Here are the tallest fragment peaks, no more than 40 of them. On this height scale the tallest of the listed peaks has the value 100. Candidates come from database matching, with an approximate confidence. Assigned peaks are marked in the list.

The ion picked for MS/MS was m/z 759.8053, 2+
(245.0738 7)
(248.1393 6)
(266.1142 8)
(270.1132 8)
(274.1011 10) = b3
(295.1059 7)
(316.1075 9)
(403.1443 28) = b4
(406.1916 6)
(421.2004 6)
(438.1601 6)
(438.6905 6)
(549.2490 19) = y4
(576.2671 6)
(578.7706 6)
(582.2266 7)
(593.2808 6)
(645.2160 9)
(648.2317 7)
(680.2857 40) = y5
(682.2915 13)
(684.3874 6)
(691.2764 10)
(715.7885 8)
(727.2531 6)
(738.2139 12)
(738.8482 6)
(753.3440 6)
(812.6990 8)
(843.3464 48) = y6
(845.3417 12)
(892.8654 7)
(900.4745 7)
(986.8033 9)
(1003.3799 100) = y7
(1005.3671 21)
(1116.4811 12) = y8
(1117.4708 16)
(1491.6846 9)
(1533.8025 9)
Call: SADEIC[Carbamidomethyl]YMEMNR
Posterior probability: 0.99
Theoretical neutral mass: 1517.5949 Da
Mass error: +0.8 ppm
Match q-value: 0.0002
Measured neutral mass: 1517.596 Da
Stretches of unproven order: S1-D3, E9-R12

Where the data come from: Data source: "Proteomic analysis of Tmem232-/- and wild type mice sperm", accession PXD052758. In terms of species, the sample is from Mus musculus. Sample details: material: sperm from caudal epididymis; time: 8 weeks old; multiplexed genotypes: Tmem232 knockout and wild type. The proteins were cleaved with trypsin. Analysis was carried out on timsTOF Pro. Where isotope peaks gave a fragment's charge, it was converted to its singly charged m/z.